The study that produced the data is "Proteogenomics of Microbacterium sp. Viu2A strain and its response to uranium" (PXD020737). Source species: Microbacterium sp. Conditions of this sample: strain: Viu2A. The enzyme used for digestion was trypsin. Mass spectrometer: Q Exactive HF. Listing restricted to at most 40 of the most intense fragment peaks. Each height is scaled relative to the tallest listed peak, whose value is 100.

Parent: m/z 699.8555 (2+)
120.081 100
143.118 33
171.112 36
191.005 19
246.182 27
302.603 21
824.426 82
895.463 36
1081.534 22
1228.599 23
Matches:
1. AVFADAPQHTDVK, 0.90
Chemical formula: C62H95N17O20 | Precursor error: +1.8 ppm | Explained intensity: 90% | Backbone bonds with an ion: 5 of 12 | From protein: UPF0336 protein F6W70_03100 (F6W70_03100, A0AAD3X3A7) | Residues: 31-43 | Observed mass: 1397.696 Da | Order not fixed by the main ion series: A1-V2, A4-D5, P7-D11, V12-K13
Annotated peaks:
120.081 100 Imm-F
143.118 33 a2
171.112 36 b2
191.005 19 ?
246.182 27 y2
302.603 21 ?
824.426 82 y7
895.463 36 y8
1081.534 22 y10
1228.599 23 y11